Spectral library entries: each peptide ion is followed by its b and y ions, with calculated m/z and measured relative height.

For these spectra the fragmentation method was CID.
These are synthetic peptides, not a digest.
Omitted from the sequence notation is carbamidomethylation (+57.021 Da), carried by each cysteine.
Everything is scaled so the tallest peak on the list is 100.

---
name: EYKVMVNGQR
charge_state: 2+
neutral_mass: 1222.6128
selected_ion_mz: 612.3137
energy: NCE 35
peak_list:
  175.119: 1  # y1
  287.159: 1  # y5 2+
  293.113: 1  # b2
  303.178: 2  # y2
  326.162: 1  # b5 2+
  352.679: 1  # y6 2+
  360.199: 8  # y3
  421.208: 7  # b3
  432.718: 1  # b7 2+
  461.229: 1  # b8 2+
  466.261: 44  # y8 2+
  474.242: 28  # y4
  520.277: 20  # b4
  525.258: 2  # b9 2+
  547.792: 67  # y9 2+
  573.310: 29  # y5
  651.317: 5  # b5
  704.351: 100  # y6
  750.385: 4  # b6
  803.419: 64  # y7
  864.428: 2  # b7
  921.450: 1  # b8
  931.514: 6  # y8
  1049.508: 2  # b9
  1094.578: 1  # y9

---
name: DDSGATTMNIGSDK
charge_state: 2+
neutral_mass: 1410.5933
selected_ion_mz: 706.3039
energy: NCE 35
peak_list:
  231.061: 4  # b2
  262.140: 6  # y2
  318.093: 5  # b3
  349.172: 11  # y3
  375.115: 3  # b4
  406.193: 38  # y4
  433.208: 4  # y8 2+
  446.152: 29  # b5
  483.732: 1  # y9 2+
  519.250: 17  # y10 2+
  519.277: 17  # y5
  547.199: 24  # b6
  591.277: 42  # y12 2+
  633.320: 43  # y6
  648.247: 16  # b7
  764.361: 47  # y7
  779.288: 18  # b8
  865.408: 64  # y8
  893.331: 8  # b9
  966.456: 100  # y9
  1006.415: 27  # b10
  1037.493: 15  # y10
  1063.436: 8  # b11
  1094.515: 21  # y11
  1150.468: 4  # b12
  1181.547: 4  # y12
  1265.495: 4  # b13

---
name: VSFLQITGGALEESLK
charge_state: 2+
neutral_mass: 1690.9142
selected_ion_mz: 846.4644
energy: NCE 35
peak_list:
  260.197: 1  # y2
  334.176: 3  # b3
  347.229: 5  # y3
  447.260: 7  # b4
  476.271: 11  # y4
  502.767: 1  # y10 2+
  559.309: 1  # y11 2+
  575.319: 12  # b5
  605.314: 17  # y5
  623.338: 1  # y12 2+
  679.880: 5  # y13 2+
  688.403: 27  # b6
  718.398: 17  # y6
  753.414: 13  # y14 2+
  789.435: 29  # y7
  789.451: 29  # b7
  796.930: 3  # y15 2+
  846.457: 1  # y8
  846.472: 1  # b8
  903.478: 78  # y9
  903.493: 78  # b9
  974.531: 11  # b10
  1004.526: 100  # y10
  1087.615: 9  # b11
  1117.610: 51  # y11
  1216.657: 9  # b12
  1245.668: 26  # y12
  1345.700: 5  # b13
  1358.753: 4  # y13
  1432.732: 2  # b14
  1505.821: 1  # y14
  1545.816: 3  # b15
  1592.853: 1  # y15

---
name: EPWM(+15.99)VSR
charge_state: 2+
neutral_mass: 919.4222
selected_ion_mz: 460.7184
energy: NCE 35
peak_list:
  175.119: 25  # y1
  227.103: 2  # b2
  262.151: 90  # y2
  347.671: 60  # y5 2+
  361.219: 51  # y3
  396.197: 4  # y6 2+
  413.182: 3  # b3
  508.255: 9  # y4
  560.217: 1  # b4
  659.286: 100  # b5
  694.334: 10  # y5
  746.318: 6  # b6
  791.387: 1  # y6

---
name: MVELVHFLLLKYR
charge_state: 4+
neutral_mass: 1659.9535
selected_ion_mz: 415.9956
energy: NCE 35
peak_list:
  156.097: 1  # y3 3+
  175.119: 2  # y1
  231.116: 3  # b2
  269.181: 1  # y6 3+
  290.184: 1  # y4 2+
  318.204: 1  # y7 3+
  338.182: 4  # y2
  346.726: 1  # y5 2+
  355.189: 1  # b6 2+
  360.159: 5  # b3
  363.890: 4  # y8 3+
  396.913: 6  # y9 3+
  403.268: 1  # y6 2+
  428.723: 1  # b7 2+
  434.608: 4  # y10 3+
  466.277: 1  # y3
  473.243: 2  # b4
  476.803: 4  # y7 2+
  477.622: 47  # y11 3+
  485.265: 1  # b8 2+
  496.288: 1  # b12 3+
  510.645: 100  # y12 3+
  541.807: 1  # b9 2+
  545.332: 7  # y8 2+
  572.311: 1  # b5
  579.361: 1  # y4
  594.866: 6  # y9 2+
  598.349: 1  # b10 2+
  651.408: 12  # y10 2+
  662.396: 1  # b11 2+
  692.445: 1  # y5
  715.930: 2  # y11 2+
  743.928: 1  # b12 2+
  765.464: 1  # y12 2+
  805.529: 1  # y6
  952.598: 1  # y7
  969.523: 1  # b8
  1082.607: 1  # b9

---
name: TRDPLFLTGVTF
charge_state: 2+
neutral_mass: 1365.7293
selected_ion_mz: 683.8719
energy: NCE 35
peak_list:
  258.156: 5  # b2
  267.134: 37  # y2
  366.202: 1  # y3
  373.183: 4  # b3
  422.240: 1  # b7 2+
  423.224: 4  # y4
  470.236: 1  # b4
  472.764: 4  # b8 2+
  501.274: 8  # b9 2+
  524.271: 22  # y5
  550.809: 48  # b10 2+
  583.320: 22  # b5
  601.332: 100  # b11 2+
  633.348: 1  # y11 2+
  637.356: 19  # y6
  730.388: 25  # b6
  784.424: 11  # y7
  843.472: 42  # b7
  897.508: 1  # y8
  944.520: 27  # b8
  994.561: 2  # y9
  1001.541: 11  # b9
  1100.610: 60  # b10
  1109.588: 3  # y10
  1201.658: 2  # b11

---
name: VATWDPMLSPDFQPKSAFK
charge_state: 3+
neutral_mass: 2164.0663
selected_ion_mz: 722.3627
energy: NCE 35
peak_list:
  272.160: 2  # b3
  294.181: 1  # y2
  339.203: 1  # y6 2+
  365.218: 1  # y3
  403.232: 5  # y7 2+
  452.250: 1  # y4
  458.240: 1  # b4
  476.766: 6  # y8 2+
  534.280: 1  # y9 2+
  573.267: 11  # b5
  582.806: 4  # y10 2+
  626.322: 10  # y11 2+
  670.320: 1  # b6
  677.398: 2  # y6
  748.384: 2  # y13 2+
  796.911: 100  # y14 2+
  801.360: 1  # b7
  805.457: 1  # y7
  854.424: 49  # y15 2+
  857.419: 1  # b15 2+
  914.444: 2  # b8
  936.453: 1  # b17 2+
  947.464: 27  # y16 2+
  1001.476: 2  # b9
  1009.988: 1  # b18 2+
  1067.552: 1  # y9
  1164.605: 1  # y10
  1213.556: 1  # b11
  1251.637: 1  # y11
  1360.624: 1  # b12
  1488.683: 1  # b13
  1495.761: 1  # y13

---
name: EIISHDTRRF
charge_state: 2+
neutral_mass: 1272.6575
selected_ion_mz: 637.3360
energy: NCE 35
peak_list:
  243.134: 4  # b2
  322.187: 8  # y2
  347.685: 2  # y5 2+
  348.172: 1  # b6 2+
  356.218: 4  # b3
  416.215: 10  # y6 2+
  443.250: 4  # b4
  459.731: 9  # y7 2+
  476.746: 2  # b8 2+
  478.288: 1  # y3
  516.273: 23  # y8 2+
  554.797: 100  # b9 2+
  572.815: 71  # y9 2+
  579.336: 65  # y4
  580.309: 17  # b5
  694.363: 7  # y5
  695.336: 48  # b6
  796.384: 4  # b7
  831.422: 2  # y6
  918.454: 2  # y7
  952.485: 7  # b8
  1031.538: 1  # y8
  1108.586: 1  # b9

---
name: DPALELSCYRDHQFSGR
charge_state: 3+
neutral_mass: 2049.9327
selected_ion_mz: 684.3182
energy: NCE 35
peak_list:
  213.087: 3  # b2
  232.140: 1  # y2
  284.124: 13  # b3
  319.172: 1  # y3
  366.183: 1  # y6 2+
  397.208: 7  # b4
  423.696: 1  # y7 2+
  466.241: 3  # y4
  501.747: 2  # y8 2+
  526.251: 10  # b5
  583.279: 6  # y9 2+
  594.299: 5  # y5
  603.285: 3  # b10 2+
  639.335: 11  # b6
  663.294: 18  # y10 2+
  706.810: 34  # y11 2+
  726.367: 3  # b7
  729.328: 5  # b12 2+
  731.358: 6  # y6
  763.352: 48  # y12 2+
  793.357: 5  # b13 2+
  827.873: 100  # y13 2+
  846.385: 4  # y7
  866.891: 2  # b14 2+
  884.415: 57  # y14 2+
  886.398: 2  # b8
  910.407: 2  # b15 2+
  919.934: 32  # y15 2+
  938.918: 3  # b16 2+
  968.460: 1  # y16 2+
  1002.486: 1  # y8
  1049.461: 1  # b9
  1165.550: 1  # y9
  1205.562: 1  # b10
  1320.589: 1  # b11
  1325.580: 1  # y10
  1457.648: 1  # b12

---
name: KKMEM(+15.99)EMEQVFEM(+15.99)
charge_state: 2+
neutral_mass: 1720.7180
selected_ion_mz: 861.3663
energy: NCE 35
peak_list:
  257.197: 1  # b2
  295.096: 5  # y2
  388.238: 1  # b3
  397.183: 1  # b6 2+
  442.164: 26  # y3
  462.703: 1  # b7 2+
  517.280: 4  # b4
  541.233: 6  # y4
  640.788: 6  # b10 2+
  664.316: 4  # b5
  669.291: 9  # y5
  714.322: 28  # b11 2+
  778.843: 100  # b12 2+
  793.358: 7  # b6
  797.319: 65  # y12 2+
  798.334: 10  # y6
  924.399: 7  # b7
  929.374: 3  # y7
  1053.441: 17  # b8
  1058.417: 4  # y8
  1181.500: 21  # b9
  1205.452: 6  # y9
  1280.568: 46  # b10
  1334.495: 1  # y10
  1427.637: 31  # b11
  1465.535: 2  # y11
  1556.679: 9  # b12
  1593.630: 2  # y12